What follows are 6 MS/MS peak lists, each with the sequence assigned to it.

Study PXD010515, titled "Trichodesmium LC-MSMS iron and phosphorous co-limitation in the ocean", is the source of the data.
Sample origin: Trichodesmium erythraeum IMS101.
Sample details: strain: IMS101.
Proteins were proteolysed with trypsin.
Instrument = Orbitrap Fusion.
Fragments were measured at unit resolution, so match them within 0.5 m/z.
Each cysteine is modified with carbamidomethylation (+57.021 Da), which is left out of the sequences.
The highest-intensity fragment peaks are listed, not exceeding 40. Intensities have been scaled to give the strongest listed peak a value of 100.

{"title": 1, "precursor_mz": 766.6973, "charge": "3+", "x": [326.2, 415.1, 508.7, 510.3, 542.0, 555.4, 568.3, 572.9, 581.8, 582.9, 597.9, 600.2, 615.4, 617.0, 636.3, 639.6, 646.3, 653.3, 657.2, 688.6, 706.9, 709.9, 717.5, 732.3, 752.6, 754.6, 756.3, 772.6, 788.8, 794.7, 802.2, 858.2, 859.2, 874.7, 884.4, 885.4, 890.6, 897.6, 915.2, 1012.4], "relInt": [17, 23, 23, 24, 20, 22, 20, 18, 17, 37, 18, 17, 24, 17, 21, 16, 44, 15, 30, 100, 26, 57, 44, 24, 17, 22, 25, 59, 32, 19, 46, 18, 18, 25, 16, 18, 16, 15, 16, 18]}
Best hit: NQCGAGGTIKDNEIEIQGEHK
Assignment confidence: 90%
Other candidates: none found
Mods: only the fixed ones | Taxon: Trichodesmium erythraeum | Order taken from the database: N1-A5, G6-N12, E13-E15, I16-Q17, G18-K21
What each peak is: 542.0 = y9++; 794.7 = b15++; 884.4 = y16++; 915.2 = b17++

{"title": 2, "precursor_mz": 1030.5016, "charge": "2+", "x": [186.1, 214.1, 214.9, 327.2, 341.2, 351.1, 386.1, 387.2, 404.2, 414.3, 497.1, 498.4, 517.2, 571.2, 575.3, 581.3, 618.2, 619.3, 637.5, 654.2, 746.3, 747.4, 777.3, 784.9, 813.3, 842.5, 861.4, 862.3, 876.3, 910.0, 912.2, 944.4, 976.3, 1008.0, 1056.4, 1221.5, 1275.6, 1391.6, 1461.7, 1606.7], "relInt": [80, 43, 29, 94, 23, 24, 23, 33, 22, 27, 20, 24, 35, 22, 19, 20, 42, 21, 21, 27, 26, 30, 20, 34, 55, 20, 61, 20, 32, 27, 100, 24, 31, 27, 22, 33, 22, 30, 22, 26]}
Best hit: NVLQSQGIDEDGWTLQEK
Assignment confidence: 90%
Other candidates: none found
Mods: none | Taxon: Trichodesmium erythraeum | Order taken from the database: N1-V2, Q4-E10, G12-W13, Q16-K18
What each peak is: 186.1 = a2; 214.1 = b2; 327.2 = b3; 386.1 = y3-H2O; 387.2 = y3-NH3; 404.2 = y3; 517.2 = y4; 618.2 = y5; 619.3 = y5 iso1; 861.4 = y7; 862.3 = y7 iso1; 976.3 = y8; 1056.4 = a10

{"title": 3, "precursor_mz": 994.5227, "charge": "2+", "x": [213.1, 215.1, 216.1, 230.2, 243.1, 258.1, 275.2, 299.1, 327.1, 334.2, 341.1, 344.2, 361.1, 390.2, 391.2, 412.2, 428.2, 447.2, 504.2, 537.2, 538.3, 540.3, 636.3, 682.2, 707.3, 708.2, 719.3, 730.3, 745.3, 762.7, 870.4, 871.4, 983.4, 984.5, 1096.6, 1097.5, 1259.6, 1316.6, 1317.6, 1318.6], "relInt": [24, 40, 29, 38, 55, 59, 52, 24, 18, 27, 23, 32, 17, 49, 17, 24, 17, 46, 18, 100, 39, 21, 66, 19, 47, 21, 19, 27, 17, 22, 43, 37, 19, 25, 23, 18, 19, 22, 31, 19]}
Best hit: LETQSLGYLLYAVFDQK
Assignment confidence: 99%
Other candidates: none found
Mods: none | Taxon: Trichodesmium erythraeum | Order taken from the database: L1-E2, Q4-L6, Q16-K17
What each peak is: 215.1 = a2; 243.1 = b2; 258.1 = y2-NH3; 275.2 = y2; 344.2 = b3; 390.2 = y3; 391.2 = y3 iso1; 537.2 = y4; 538.3 = y4 iso1; 636.3 = y5; 707.3 = y6; 708.2 = y6 iso1; 870.4 = y7; 983.4 = y8; 1096.6 = y9; 1097.5 = y9 iso1; 1259.6 = y10; 1316.6 = y11

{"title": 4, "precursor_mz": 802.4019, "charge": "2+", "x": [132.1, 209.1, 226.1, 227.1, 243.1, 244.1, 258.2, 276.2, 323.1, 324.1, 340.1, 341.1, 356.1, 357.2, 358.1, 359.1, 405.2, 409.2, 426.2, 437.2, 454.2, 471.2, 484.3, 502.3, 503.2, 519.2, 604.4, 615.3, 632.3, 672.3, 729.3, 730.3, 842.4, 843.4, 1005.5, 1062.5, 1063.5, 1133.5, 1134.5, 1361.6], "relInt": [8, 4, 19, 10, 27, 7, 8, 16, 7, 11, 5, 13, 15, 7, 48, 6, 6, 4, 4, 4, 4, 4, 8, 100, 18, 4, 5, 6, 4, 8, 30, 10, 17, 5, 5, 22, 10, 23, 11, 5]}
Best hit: NQDIAGYLGGLPEEK
Assignment confidence: 99%
Other candidates: none found
Mods: none | Order taken from the database: N1-Q2, E14-K15
What each peak is: 226.1 = b2-NH3; 243.1 = b2; 258.2 = y2-H2O; 276.2 = y2; 340.1 = b3-H2O; 341.1 = b3-NH3; 356.1 = y7-H2O++; 358.1 = b3; 359.1 = b3 iso1; 405.2 = y3; 454.2 = b4-NH3; 471.2 = b4; 484.3 = y4-H2O; 502.3 = y4; 615.3 = y5; 672.3 = y6; 729.3 = y7; 730.3 = y7 iso1; 842.4 = y8; 843.4 = y8 iso1; 1005.5 = y9; 1062.5 = y10; 1063.5 = y10 iso1; 1133.5 = y11; 1134.5 = y11 iso1; 1361.6 = y13

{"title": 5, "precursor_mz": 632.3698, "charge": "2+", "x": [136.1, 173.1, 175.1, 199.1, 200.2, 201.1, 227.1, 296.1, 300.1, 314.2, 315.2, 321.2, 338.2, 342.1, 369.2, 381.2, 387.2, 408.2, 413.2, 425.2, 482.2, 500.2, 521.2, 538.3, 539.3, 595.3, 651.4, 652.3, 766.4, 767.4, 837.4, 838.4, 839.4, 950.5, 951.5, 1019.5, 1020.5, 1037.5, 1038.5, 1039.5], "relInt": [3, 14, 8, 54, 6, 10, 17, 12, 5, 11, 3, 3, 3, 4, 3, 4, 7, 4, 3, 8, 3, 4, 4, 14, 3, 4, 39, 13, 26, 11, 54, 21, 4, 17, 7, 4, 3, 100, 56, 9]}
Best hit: LISIADIISYR
Assignment confidence: 99%
Other candidates: none found
Mods: none | Taxon: Trichodesmium erythraeum | Order taken from the database: none
What each peak is: 136.1 = imm. Y; 175.1 = y1; 199.1 = a2; 227.1 = b2; 296.1 = b3-H2O; 314.2 = b3; 321.2 = y2-NH3; 338.2 = y2; 408.2 = y3-NH3; 425.2 = y3; 521.2 = y4-NH3; 538.3 = y4; 539.3 = y4 iso1; 595.3 = b6-H2O; 651.4 = y5; 652.3 = y5 iso1; 766.4 = y6; 767.4 = y6 iso1; 837.4 = y7; 838.4 = y7 iso1; 950.5 = y8; 951.5 = y8 iso1; 1019.5 = y9-H2O; 1037.5 = y9; 1038.5 = y9 iso1

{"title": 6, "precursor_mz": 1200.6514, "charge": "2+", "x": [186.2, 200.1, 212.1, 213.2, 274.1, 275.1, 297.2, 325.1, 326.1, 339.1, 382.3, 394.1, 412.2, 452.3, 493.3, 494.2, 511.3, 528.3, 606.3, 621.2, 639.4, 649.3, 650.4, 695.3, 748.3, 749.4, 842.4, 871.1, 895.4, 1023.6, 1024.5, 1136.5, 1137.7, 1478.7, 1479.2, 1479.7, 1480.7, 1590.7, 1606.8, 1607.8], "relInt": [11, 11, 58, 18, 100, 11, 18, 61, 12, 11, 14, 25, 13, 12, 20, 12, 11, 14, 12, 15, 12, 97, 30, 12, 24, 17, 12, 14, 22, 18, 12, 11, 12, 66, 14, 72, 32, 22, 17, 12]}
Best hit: GIIPNISVQPSASLQFVPYDVR
Assignment confidence: 90%
Other candidates: none found
Mods: none | Taxon: Trichodesmium erythraeum | Order taken from the database: G1-S7, P10-S13, P18-D20, V21-R22
What each peak is: 274.1 = y2; 649.3 = y5; 650.4 = y5 iso1; 695.3 = b7; 748.3 = y6; 895.4 = y7; 1023.6 = y8; 1024.5 = y8 iso1; 1136.5 = y9; 1478.7 = y13; 1606.8 = y14; 1607.8 = y14 iso1